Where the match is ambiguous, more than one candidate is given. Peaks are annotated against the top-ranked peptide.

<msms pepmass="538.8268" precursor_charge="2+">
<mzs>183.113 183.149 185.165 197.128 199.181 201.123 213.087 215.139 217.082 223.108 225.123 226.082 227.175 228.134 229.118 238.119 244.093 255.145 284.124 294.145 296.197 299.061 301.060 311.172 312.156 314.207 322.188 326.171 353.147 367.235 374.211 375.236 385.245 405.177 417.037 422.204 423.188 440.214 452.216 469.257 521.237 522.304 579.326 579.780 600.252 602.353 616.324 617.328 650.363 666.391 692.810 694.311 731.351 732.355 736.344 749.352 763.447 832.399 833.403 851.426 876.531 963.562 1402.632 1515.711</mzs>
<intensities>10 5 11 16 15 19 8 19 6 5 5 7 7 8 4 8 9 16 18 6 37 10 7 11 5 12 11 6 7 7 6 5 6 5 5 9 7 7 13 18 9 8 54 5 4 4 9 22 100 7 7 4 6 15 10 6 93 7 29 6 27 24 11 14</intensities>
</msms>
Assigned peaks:
m/z 375.236: y(3)
m/z 522.304: y(4)
m/z 579.326: y(5)
m/z 650.363: y(6)
m/z 763.447: y(7)
m/z 876.531: y(8)
m/z 963.562: y(9)
m/z 201.123: b(2)
m/z 314.207: b(3)
m/z 183.113: b(2)-H2O
m/z 296.197: b(3)-H2O
m/z 199.181: IL-CO internal
m/z 227.175: IL internal
m/z 385.245: SILA internal
Peptide: LSILAGFISR (confidence 0.99)
Modified residues: none; Elemental formula: C50H85N13O13; Monoisotopic mass: 1075.6390 Da; Intensity explained: 48%; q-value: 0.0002; From protein: Pro-apoptotic serine protease NMA111 (NMA111, P53920); Position in protein: 195-204; Taxon: Saccharomyces cerevisiae; Order not fixed by the main ion series: I8-R10

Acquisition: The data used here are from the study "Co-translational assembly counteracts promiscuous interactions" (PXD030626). The sample originates from Saccharomyces cerevisiae. Recorded for this sample: material: affinity pull-down eluate. The enzyme used for digestion was trypsin. The experiment used Orbitrap Fusion Lumos as its mass spectrometer. Peaks come from MaxQuant's processed lists, in which most multiply charged fragments are given as 1+.